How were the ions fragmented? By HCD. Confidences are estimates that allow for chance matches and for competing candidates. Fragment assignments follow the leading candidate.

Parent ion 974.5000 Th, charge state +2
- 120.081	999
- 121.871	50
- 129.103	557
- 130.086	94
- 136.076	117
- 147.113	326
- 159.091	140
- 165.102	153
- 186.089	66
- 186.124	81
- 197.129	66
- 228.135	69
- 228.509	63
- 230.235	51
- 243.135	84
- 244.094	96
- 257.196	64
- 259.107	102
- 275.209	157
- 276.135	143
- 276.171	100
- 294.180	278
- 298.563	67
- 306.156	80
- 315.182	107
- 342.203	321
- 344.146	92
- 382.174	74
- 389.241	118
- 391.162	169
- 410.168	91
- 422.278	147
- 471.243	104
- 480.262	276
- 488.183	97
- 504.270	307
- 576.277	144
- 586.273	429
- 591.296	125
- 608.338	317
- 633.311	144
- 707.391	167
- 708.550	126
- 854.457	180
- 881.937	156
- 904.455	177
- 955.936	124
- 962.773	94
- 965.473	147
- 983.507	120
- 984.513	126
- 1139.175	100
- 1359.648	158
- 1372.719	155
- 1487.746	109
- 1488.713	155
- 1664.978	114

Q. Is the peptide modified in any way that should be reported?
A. No, nothing to report.

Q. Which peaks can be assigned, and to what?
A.
147.113 y1+
294.180 y2+
480.262 y3+
707.391 y5+
854.457 y6+
983.507 y7+
1359.648 y10+
881.937 y13++
186.124 b2+
965.473 b8+
129.103 y1-H2O+
130.086 y1-NH3+
276.171 y2-H2O+
591.296 y4-NH3+
391.162 internal-FQD
120.081 imm. F
159.091 imm. W
984.513 y7+ 13C

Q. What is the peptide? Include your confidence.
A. KGKFQDNFEFVQWFK (prob. 85%) / something unlisted (prob. 15%)

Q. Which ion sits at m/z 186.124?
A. For m/z 186.124, the assignment is b2+: the first 2 residues (KG), charge 1+.